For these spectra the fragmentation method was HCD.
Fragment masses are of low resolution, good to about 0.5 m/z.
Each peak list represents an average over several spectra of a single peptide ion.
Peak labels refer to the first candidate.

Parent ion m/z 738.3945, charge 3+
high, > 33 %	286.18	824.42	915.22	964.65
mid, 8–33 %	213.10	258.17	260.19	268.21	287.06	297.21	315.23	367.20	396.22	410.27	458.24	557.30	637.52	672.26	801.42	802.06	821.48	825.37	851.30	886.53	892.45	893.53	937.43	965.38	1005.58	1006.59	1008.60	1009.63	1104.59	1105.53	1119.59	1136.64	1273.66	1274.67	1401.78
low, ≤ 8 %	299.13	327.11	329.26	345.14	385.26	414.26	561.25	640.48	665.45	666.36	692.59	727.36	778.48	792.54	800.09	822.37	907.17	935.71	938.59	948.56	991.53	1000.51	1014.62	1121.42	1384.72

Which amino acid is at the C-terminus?
K, lysine.

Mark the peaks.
{"y(5)": 640.48, "y(6)": 727.36, "y(7)": 824.42, "y(8)": 937.43, "y(9)": 1008.60, "y(10)": 1136.64, "y(11)": 1273.66, "y(11)^2": 637.52, "y(12)": 1401.78, "y(14)^2": 801.42, "y(15)^2": 851.30, "y(16)^2": 886.53, "y(17)^2": 915.22, "y(18)^2": 964.65, "b(3)": 286.18, "b(4)": 385.26, "y(9)-17": 991.53, "y(10)-17": 1119.59, "y(12)-17": 1384.72, "y(12)-18^2": 692.59, "y(14)-18^2": 792.54, "b(3)-18": 268.21, "b(4)-18": 367.20, "b(16)-18^2": 778.48, "a(3)": 258.17, "a(5)": 414.26, "y(7) 13C": 825.37, "y(8) 13C": 938.59, "y(9) 13C": 1009.63, "y(11) 13C": 1274.67}

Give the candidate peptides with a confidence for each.
GEVVGAVSIQHQALPSC[Carbamidomethyl]L[Label:13C(6)]VDK [very strong]

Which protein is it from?
HTH-type transcriptional regulator ArgP (argP, P0A8S1), residues 138 to 158.

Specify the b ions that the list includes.
b3 and b4.